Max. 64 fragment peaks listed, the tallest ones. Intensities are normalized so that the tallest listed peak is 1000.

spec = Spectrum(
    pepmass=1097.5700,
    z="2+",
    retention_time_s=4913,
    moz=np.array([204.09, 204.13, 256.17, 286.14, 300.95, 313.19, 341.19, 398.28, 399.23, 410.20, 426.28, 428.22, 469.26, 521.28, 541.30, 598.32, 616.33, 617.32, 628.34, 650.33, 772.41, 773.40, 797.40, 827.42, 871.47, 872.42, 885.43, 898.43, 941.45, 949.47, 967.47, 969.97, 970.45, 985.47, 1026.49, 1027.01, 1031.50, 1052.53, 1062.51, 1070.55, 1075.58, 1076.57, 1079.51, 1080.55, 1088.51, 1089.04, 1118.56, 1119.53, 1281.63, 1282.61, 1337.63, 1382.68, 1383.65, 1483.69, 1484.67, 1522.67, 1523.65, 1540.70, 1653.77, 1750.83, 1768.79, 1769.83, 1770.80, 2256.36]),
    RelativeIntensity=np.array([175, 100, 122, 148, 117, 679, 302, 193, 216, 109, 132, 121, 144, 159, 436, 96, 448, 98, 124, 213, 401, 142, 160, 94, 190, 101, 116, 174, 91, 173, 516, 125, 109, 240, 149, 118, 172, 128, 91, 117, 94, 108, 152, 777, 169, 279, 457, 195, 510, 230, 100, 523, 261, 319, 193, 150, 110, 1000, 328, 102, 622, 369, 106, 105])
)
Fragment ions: 204.13 = y2, 341.19 = y3, 469.26 = y4, 616.33 = y5, 772.41 = y7, 871.47 = y8, 1031.50 = y9, 1118.56 = y10, 1281.63 = y11, 1382.68 = y12, 1483.69 = y13, 1540.70 = y14, 1653.77 = y15, 827.42 = y15(2+), 941.45 = y17(2+), 969.97 = y18(2+), 1026.49 = y19(2+), 256.17 = b3, 313.19 = b4, 541.30 = b6, 1076.57 = b11, 1750.83 = y16-18, 1089.04 = parent-17(2+), 286.14 = int. GID, 399.23 = int. IGID
Proposed peptide: AAIGIDLGTTYSC[+57.0215]VGVFQHGK, 99%
Modified residues: carbamidomethylation on C13 | Molecular formula: C97H152N26O30S | Theoretical neutral mass: 2193.0888 Da | Mass error: +16.7 ppm | Intensity explained: 50% | Bonds covered: 16 of 20 | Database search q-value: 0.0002 | Source protein: Heat shock 70 kDa protein 1A (HSPA1A, P0DMV8) | Taxon: Homo sapiens | Order taken from the database: I5-D6, G15-V16, G20-K21

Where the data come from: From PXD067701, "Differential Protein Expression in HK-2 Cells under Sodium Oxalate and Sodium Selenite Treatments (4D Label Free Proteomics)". Sample species: Homo sapiens. Digestion enzyme: trypsin. Fragmentation was carried out by HCD, with Q Exactive as the instrument.